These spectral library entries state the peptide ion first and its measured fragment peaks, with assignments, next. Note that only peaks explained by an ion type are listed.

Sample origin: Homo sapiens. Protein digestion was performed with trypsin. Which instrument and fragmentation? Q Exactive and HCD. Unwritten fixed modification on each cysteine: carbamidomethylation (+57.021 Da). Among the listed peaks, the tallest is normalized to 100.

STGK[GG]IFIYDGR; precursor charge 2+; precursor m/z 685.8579
-----
(120.081;28) = imm(F)
(136.076;12) = imm(Y)
(161.093;9) = a2+
(171.078;8) = b2-H2O+
(175.119;18) = y1+
(189.088;9) = b2+
(232.141;80) = y2+
(300.167;12) = GK[GG] internal
(347.169;12) = y3+
(356.230;8) = K[GG]I internal
(413.251;11) = GK[GG]I internal
(488.249;15) = b4+
(510.232;35) = y4+
(623.319;25) = y5+
(770.386;100) = y6+
(883.469;58) = y7+
(1182.632;10) = y9+
-----
Probability correct: 99%

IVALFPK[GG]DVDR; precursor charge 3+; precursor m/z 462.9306
-----
(120.081;61) = imm(F)
(143.118;5) = VA-CO internal
(157.134;26) = AL-CO internal
(171.113;11) = VA internal
(175.119;36) = y1+
(185.129;25) = AL internal
(185.165;71) = a2+
(213.160;27) = b2+
(284.198;20) = b3+
(389.215;11) = y3+
(422.221;100) = y6++
(495.755;25) = y7++
(504.243;19) = y4+
(746.380;10) = y5+
(843.434;49) = y6+
(990.503;13) = y7+
-----
Probability correct: 99%

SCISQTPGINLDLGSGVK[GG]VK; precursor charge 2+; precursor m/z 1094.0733
-----
(133.043;7) = imm(C(cam))
(201.124;10) = IS internal
(212.103;8) = QT-H2O internal
(216.098;17) = SQ internal
(220.076;7) = a2+
(230.114;11) = QT internal
(246.182;8) = y2+
(248.070;100) = b2+
(299.136;13) = SQT-H2O internal
(317.146;27) = SQT internal
(329.182;7) = ISQ internal
(342.214;7) = VK[GG] internal
(361.155;41) = b3+
(382.210;6) = PGIN internal
(430.177;15) = b4-H2O+
(430.229;7) = ISQT internal
(448.187;20) = b4+
(488.321;26) = y3+
(495.294;7) = PGINL internal
(610.322;10) = PGINLD internal
(644.411;11) = y5+
(659.283;12) = b6-H2O+
(660.269;9) = b6-NH3+
(677.294;24) = b6+
(731.443;8) = y6+
(755.936;23) = y14++
(788.465;28) = y7+
(806.458;8) = y15++
(901.549;26) = y8+
(1016.577;15) = y9+
(1129.661;10) = y10+
(1243.703;19) = y11+
(1510.863;52) = y14+
(1611.912;7) = y15+
-----
Probability correct: 99%

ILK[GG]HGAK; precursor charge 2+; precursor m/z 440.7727
-----
(110.072;58) = imm(H)
(129.103;67) = y1-H2O+
(130.087;25) = y1-NH3+
(147.113;38) = y1+
(199.181;100) = a2+
(218.151;24) = y2+
(227.176;30) = b2+
(275.172;44) = y3+
(384.229;47) = y6++
(394.221;29) = y4-H2O+
(412.231;66) = y4+
(654.369;78) = y5+
(767.452;57) = y6+
-----
Probability correct: 99%